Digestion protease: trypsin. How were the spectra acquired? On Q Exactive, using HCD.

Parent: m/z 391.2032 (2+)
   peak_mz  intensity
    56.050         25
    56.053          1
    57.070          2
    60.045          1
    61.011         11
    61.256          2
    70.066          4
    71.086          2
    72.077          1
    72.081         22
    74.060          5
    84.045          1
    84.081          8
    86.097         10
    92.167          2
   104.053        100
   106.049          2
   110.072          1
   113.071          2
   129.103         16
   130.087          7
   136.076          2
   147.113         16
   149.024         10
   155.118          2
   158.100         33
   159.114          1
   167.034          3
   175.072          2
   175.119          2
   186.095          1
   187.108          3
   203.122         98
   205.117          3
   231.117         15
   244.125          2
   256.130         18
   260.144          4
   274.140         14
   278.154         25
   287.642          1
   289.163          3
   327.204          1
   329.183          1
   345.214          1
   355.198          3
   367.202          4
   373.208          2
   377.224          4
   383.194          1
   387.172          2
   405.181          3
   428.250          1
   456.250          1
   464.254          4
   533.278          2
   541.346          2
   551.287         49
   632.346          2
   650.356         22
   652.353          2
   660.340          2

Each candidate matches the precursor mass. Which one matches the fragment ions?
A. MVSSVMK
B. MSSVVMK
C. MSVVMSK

MVSSVMK (A). b and y ions matched to peaks: 8 for A, 5 for B and 3 for C.

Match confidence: confident
Peak annotations: Imm-S = 60.045 | Imm-V = 72.081 | Imm-K-NH3 = 84.081 | Imm-M = 104.053 | y(1)-H2O = 129.103 | y(1)-NH3 = 130.087 | y(1) = 147.113 | VS-CO internal = 159.114 | SS internal = 175.072 | VS internal = 187.108 | a(2) = 203.122 | b(2) = 231.117 | VSS-H2O internal = 256.130 | y(2)-H2O = 260.144 | VSS internal = 274.140 | y(2) = 278.154 | VSSV internal = 373.208 | y(3) = 377.224 | b(4)-H2O = 387.172 | b(4) = 405.181 | y(4) = 464.254 | y(5)-H2O = 533.278 | y(5) = 551.287 | y(6)-H2O = 632.346 | y(6) = 650.356